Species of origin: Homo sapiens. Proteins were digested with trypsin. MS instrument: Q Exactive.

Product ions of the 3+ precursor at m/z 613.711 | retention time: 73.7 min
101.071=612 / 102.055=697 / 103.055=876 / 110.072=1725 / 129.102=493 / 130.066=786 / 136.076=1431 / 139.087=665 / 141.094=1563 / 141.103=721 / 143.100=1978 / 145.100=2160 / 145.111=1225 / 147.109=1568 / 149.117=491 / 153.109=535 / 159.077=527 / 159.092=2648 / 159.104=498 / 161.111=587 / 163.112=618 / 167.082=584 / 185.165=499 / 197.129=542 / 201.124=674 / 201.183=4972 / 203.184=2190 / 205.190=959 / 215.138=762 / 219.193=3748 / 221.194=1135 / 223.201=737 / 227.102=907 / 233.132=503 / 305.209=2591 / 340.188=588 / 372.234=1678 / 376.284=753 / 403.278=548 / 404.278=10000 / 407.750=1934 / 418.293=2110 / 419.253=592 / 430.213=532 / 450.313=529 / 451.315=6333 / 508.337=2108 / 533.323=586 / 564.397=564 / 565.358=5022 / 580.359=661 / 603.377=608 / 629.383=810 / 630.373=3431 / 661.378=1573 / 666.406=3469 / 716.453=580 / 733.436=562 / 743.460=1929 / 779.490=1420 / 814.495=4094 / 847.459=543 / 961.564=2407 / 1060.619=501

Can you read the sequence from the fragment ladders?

The precursor is at m/z 613.711, its charge is 3+, and its neutral mass is 1838.111 Da.

y series, C-terminal residue first, counted from water plus a proton (19.018):
y1 451.315: +432.297 = K(+304.21)
y2 508.337: +57.022 = G
y3 565.358: +57.021 = G
y4 666.406: +101.048 = T
y5 779.490: +113.084 = L/I
Whole peptide (MH+) minus the last y ion: 1059.63 = an unassigned stretch

The b-ion series, read from the N-terminus, with a start of 1.007 (one proton):
b1 404.278: +403.271 = V with the terminal +304.21
b3 630.373: +226.095 = a gap that fits E + P (order open)
b4 743.460: +113.087 = L/I
b5 814.495: +71.035 = A
b6 961.564: +147.069 = F
b7 1060.619: +99.055 = V

So far the sequence reads [iTRAQ8plex]-V[226.095 Da]LAFVLTGGK[iTRAQ8plex], with masses in place of the unread parts. L is written for L/I.

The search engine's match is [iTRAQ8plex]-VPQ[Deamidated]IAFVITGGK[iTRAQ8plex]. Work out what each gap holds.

Gap 226.095 -> PQ[Deamidated] (226.095)
Its calculated mass is 1838.113 Da, and the precursor gives 1838.111.

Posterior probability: 0.95
Matched peaks: 451.315 [y1], 508.337 [y2], 565.358 [y3], 666.406 [y4], 779.490 [y5], 404.278 [b1], 630.373 [b3], 743.460 [b4], 814.495 [b5], 961.564 [b6], 1060.619 [b7], 661.378 [y10-NH3++], 376.284 [a1], 159.077 [int(TG)], 197.129 [int(IT-H2O)], 215.138 [int(IT)], 227.102 [int(PQ[Deamidated])], 340.188 [int(PQ[Deamidated]I)], 305.209 [intact tag]